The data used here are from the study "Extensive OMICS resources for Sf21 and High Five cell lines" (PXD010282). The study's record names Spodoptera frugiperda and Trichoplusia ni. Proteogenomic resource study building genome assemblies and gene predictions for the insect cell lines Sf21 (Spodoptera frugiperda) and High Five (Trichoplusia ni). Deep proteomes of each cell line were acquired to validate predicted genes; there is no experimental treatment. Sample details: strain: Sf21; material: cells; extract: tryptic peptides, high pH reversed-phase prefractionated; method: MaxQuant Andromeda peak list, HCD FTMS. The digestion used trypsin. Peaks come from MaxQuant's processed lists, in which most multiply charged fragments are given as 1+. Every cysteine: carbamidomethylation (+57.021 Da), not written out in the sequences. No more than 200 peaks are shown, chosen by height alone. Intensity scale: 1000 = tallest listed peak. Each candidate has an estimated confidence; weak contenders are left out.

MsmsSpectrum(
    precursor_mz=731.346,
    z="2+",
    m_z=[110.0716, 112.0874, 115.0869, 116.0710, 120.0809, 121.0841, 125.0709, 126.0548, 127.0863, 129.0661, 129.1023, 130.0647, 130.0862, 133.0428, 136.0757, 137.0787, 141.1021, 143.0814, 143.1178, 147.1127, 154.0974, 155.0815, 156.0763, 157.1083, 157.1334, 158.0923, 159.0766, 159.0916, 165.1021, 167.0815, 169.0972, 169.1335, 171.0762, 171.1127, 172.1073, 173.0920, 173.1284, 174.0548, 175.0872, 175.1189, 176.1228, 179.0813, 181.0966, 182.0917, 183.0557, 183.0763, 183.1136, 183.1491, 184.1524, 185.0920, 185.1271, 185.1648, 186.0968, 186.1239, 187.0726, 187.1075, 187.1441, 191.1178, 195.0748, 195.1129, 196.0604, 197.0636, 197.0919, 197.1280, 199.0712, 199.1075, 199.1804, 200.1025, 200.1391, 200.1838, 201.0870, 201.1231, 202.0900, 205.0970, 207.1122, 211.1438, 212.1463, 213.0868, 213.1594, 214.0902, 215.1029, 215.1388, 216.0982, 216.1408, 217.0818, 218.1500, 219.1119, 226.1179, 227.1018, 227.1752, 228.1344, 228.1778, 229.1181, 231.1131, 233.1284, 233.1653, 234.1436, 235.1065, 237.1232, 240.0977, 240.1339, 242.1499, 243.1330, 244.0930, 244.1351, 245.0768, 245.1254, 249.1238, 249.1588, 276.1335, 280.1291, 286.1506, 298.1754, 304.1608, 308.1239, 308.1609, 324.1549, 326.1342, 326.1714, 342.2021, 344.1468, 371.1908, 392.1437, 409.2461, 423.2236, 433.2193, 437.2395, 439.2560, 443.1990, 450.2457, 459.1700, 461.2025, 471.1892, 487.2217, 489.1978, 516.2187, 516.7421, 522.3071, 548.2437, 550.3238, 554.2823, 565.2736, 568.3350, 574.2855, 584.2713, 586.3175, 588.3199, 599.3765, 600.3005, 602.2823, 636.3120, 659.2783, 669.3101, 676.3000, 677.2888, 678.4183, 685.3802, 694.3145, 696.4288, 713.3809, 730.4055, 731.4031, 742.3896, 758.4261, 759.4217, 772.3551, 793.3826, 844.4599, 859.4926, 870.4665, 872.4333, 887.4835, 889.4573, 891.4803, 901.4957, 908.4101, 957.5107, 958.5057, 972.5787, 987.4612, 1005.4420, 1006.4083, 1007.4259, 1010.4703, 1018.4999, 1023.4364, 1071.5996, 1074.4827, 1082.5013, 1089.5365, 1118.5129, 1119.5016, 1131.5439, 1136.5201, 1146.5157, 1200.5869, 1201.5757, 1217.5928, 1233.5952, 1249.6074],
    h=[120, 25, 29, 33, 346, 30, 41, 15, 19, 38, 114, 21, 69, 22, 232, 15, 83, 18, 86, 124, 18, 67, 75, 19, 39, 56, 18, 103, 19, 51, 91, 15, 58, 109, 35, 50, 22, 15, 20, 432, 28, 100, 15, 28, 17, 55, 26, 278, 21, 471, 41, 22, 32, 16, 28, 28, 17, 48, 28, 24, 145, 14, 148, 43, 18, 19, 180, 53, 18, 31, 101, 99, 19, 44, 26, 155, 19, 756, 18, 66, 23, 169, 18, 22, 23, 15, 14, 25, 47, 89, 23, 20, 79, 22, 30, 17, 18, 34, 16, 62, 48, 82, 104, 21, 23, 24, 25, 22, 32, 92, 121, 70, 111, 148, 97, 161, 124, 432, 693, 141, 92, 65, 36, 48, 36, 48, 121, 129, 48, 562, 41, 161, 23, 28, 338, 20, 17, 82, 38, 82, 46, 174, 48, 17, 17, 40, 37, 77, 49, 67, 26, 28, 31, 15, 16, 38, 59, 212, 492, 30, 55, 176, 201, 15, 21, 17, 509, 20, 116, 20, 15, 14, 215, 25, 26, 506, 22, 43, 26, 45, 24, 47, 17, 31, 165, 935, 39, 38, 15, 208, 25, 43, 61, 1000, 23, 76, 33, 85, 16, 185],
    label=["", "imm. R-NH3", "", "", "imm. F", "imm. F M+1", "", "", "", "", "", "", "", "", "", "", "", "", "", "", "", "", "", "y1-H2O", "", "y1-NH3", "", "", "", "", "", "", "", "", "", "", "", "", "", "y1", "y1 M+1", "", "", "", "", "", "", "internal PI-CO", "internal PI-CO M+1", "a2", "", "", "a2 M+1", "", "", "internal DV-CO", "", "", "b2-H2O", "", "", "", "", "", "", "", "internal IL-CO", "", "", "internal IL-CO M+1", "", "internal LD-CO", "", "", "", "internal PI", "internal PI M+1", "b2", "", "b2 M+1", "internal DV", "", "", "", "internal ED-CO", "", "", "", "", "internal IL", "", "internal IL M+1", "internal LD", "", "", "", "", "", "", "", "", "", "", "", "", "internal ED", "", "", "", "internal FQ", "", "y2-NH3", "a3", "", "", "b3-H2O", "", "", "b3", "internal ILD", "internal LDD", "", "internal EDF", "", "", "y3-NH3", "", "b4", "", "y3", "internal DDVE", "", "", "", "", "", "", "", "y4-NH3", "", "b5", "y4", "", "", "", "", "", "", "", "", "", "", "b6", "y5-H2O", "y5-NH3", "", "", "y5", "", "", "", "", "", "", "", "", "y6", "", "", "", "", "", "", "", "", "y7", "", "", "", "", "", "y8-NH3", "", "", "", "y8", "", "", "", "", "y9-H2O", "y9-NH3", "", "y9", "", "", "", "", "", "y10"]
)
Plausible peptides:
  DPILDDVEDFQR (prob. 99%)
Calculated monoisotopic mass: 1460.6783 Da | Bonds covered: 9 of 11 | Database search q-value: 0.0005 | Neutral mass: 1460.677 Da | Order not shown by the fragments: D1-P2, F10-Q11